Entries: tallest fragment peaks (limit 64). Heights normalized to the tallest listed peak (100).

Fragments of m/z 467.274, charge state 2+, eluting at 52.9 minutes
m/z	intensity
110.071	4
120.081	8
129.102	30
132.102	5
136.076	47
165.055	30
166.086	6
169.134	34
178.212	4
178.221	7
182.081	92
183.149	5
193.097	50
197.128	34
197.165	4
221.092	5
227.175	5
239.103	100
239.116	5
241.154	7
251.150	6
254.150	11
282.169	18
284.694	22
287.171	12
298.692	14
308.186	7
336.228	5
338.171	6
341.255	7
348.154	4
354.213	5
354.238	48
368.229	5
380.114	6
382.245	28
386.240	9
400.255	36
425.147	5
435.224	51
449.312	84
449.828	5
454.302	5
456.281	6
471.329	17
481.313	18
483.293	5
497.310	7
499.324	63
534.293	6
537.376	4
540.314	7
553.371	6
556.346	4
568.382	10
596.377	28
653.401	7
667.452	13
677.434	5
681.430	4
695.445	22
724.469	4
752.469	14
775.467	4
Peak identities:
136.076	imm(Y)
169.134	internal-VP-CO
182.081	y1+
197.128	internal-VP
221.092	y2-H2O+
239.103	y2+
254.150	internal-PVG
287.171	b3+
298.692	b6++
338.171	y3+
341.255	internal-KLV
382.245	b4-H2O+
400.255	b4+
435.224	y4+
471.329	a5+
481.313	b5-H2O+
499.324	b5+
534.293	y5+
568.382	a6+
596.377	b6+
667.452	a7+
677.434	b7-H2O+
695.445	b7+
724.469	a8+
752.469	b8+
775.467	y7+
ID: ASKLVPVGY
Estimated probability: 99%
Runners-up: none found
Chemical formula: C44H72N10O12
Calculated monoisotopic mass: 932.5331 Da
Share of listed intensity explained: 60%
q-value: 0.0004
From protein: Elongation factor 1-delta (EEF1D, P29692)
Residues: 230-238
Precursor neutral mass: 932.533 Da
Order not shown by the fragments: A1-S2

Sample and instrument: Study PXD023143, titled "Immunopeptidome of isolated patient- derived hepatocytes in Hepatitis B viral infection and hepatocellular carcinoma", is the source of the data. The sample originates from Homo sapiens. Conditions of this sample: extract: HLA-I bound peptides (immunoprecipitation). The peptides were measured without protease digestion. Run on Orbitrap Fusion Lumos, fragmented with HCD.